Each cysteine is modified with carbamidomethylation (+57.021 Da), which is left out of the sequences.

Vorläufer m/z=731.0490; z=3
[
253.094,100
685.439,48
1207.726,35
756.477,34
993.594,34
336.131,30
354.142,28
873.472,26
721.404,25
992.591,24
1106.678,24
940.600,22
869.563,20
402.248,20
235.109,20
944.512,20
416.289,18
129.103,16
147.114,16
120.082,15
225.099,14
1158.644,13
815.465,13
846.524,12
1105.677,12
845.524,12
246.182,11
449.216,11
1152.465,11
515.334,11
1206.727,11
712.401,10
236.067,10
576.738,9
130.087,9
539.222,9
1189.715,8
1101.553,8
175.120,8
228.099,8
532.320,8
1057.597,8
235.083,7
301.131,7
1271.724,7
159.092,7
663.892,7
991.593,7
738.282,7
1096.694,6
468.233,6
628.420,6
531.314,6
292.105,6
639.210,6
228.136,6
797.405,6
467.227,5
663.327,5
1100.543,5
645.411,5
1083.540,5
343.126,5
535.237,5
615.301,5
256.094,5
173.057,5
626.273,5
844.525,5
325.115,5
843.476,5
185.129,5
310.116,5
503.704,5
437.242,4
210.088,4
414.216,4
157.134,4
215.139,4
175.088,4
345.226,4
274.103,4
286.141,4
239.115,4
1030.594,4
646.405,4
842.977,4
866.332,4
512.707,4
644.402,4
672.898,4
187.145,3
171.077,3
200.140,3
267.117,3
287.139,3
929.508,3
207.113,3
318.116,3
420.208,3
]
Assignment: M[Oxidation]FNDDVQGTAGVAIAGLLGAVR (0.99)
Formula: C94H155N27O31S
Monoisotopic mass: 2190.1103 Da
Mass error: +6.8 ppm
Intensity explained: 22%
Bond coverage: 14 of 21
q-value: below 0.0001
Species: Arabidopsis thaliana
Neutral mass: 2190.125 Da
Residues the ladder does not order: M1-D5, G8-A10, A20-V21
Annotation:
120.08,F immonium
175.12,y1
228.14,internal AGV
267.12,a2
287.14,internal QGT
345.23,y3
402.25,y4
515.33,y5
628.42,y6
639.21,b5
685.44,y7
738.28,b6
756.48,y8
866.33,b7
869.56,y9
940.60,y10
1096.69,y12
1152.47,b11

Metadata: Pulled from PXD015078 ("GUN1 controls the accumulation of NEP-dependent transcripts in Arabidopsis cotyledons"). The biological source of the sample is Arabidopsis thaliana. Conditions of this sample: strain: Col-0; genotype: wild type; material: seedlings (cotyledons); treatment: none (no lincomycin); time: 6 days after sowing; extract: soluble protein fraction. Protein digestion was performed with trypsin. Instrument of acquisition: Q Exactive.